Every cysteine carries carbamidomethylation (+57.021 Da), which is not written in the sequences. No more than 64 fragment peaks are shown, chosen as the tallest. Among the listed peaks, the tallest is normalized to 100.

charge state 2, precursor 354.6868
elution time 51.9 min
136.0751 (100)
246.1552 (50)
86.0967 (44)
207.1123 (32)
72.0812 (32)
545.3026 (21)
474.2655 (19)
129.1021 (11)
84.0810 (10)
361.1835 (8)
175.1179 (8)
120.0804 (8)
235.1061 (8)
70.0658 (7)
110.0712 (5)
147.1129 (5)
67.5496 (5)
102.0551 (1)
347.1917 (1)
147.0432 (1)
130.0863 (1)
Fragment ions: 147.1129 [y1+ +K]; 474.2655 [y5+]; 545.3026 [y6+ +A]; 235.1061 [b2+ +YA]; 129.1021 [y1-H2O+]; 130.0863 [y1-NH3+]; 207.1123 [a2+]; 84.0810 [imm(K-NH3)]; 136.0751 [imm(Y)]
Potential peptides:
1) YANAAAK | 95%
PTMs: none | Elemental formula: C31H49N9O10 | Monoisotopic mass: 707.3602 Da | Explained intensity: 55% | Backbone bonds with an ion: 3 of 6 | Protein: RHS repeat-associated core domain-containing protein (PP_4242, Q88F57) | Observed mass: 707.359 Da

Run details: Sample organism: Pseudomonas putida KT2440. Conditions of this sample: strain: PaW85 (KT2440 isogenic); material: whole cells; genotype: rluA deletion; medium: M9 glucose + casamino acids; time: mid-log phase. The digestion used trypsin. The experiment used LTQ Orbitrap XL as its mass spectrometer.